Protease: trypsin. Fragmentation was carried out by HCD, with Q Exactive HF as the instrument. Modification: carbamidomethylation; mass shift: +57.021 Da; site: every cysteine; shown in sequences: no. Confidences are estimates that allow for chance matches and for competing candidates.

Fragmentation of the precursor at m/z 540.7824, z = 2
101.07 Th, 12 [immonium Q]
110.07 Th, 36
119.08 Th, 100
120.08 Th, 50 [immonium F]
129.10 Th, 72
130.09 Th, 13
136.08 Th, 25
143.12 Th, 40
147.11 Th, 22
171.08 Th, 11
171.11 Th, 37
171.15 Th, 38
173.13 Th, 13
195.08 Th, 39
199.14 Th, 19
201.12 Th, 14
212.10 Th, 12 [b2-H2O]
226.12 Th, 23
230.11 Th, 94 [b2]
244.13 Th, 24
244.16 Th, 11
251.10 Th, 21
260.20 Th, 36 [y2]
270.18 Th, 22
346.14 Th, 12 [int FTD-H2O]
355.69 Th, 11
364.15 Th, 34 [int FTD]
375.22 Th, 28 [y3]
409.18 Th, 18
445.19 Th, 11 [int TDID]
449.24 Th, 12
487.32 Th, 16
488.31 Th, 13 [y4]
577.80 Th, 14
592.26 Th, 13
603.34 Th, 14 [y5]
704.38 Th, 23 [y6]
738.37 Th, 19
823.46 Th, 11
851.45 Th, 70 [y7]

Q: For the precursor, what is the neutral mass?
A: A neutral mass of 1079.550 Da follows from (m/z − 1.00728) × 2.

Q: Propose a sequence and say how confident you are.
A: {"TQFTDIDKL": "near certain"}

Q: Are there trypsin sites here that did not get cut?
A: 1, located after K8.

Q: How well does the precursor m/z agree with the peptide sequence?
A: The error is +0.3 ppm relative to the theoretical m/z of 540.7822.